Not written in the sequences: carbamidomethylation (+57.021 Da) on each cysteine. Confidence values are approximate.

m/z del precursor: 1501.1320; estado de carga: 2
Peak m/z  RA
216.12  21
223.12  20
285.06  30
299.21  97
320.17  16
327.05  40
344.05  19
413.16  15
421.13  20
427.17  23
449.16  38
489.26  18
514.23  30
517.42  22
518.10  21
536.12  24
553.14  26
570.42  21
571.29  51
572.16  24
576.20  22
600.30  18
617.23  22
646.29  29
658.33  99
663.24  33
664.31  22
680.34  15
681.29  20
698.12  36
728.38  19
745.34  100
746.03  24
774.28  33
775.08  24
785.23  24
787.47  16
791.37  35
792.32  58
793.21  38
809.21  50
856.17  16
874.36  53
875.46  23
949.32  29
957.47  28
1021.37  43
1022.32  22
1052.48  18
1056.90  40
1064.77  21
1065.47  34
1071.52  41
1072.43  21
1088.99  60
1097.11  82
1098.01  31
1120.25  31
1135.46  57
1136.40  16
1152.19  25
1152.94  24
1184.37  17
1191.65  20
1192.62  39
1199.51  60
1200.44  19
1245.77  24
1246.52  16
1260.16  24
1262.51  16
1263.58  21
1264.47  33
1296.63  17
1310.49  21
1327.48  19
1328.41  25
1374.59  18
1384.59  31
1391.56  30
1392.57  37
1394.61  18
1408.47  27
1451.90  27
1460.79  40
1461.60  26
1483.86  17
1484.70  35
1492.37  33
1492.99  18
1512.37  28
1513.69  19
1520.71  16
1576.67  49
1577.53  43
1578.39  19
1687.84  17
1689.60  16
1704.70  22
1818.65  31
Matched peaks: 216.12 -> b2, 285.06 -> b3-H2O, 299.21 -> y3, 427.17 -> y4, 449.16 -> b4-NH3, 514.23 -> y5, 536.12 -> b5-NH3, 553.14 -> b5, 571.29 -> y6, 572.16 -> y6 M+1, 658.33 -> y7, 663.24 -> b6-H2O, 681.29 -> b6, 728.38 -> y8-NH3, 745.34 -> y8, 791.37 -> b7-H2O, 792.32 -> b7-NH3, 793.21 -> b7-NH3 M+1, 809.21 -> b7, 874.36 -> y9, 875.46 -> y9 M+1, 1021.37 -> y10, 1022.32 -> y10 M+1, 1052.48 -> b9-NH3, 1097.11 -> y20²⁺, 1135.46 -> y11, 1136.40 -> y11 M+1, 1246.52 -> y12-NH3, 1263.58 -> y12, 1374.59 -> y13-NH3, 1391.56 -> y13, 1492.37 -> prec-H2O²⁺, 1576.67 -> y15, 1577.53 -> y15 M+1, 1704.70 -> y16, 1818.65 -> y17
Putative peptide: QSSYSQQPYNNQGQQQNM(ox)ESSGSQGGR(+10)
Probability correct: 99%
Alternative assignments: nothing close
Modifications: oxidation on M18 and a heavy SILAC label on R27
Formula: C111[13C]6H179N37[15N]4O50S
Precursor mass error: -1.1 ppm
Bonds covered: 18 of 26
Protein match: TATA-binding protein-associated factor 2N (TAF15, Q92804)
Residues: 75-101
Precursor neutral mass: 3000.249 Da
Order not fixed by the main ion series: Q1-S2, S3-S5, P8-N10, G13-Q14, G25-R27

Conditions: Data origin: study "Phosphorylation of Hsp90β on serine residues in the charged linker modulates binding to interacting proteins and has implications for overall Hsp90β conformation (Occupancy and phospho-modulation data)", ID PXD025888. The sample comes from Homo sapiens. The peptides were measured on Orbitrap Fusion. Fragment masses are of low resolution, good to about 0.5 m/z.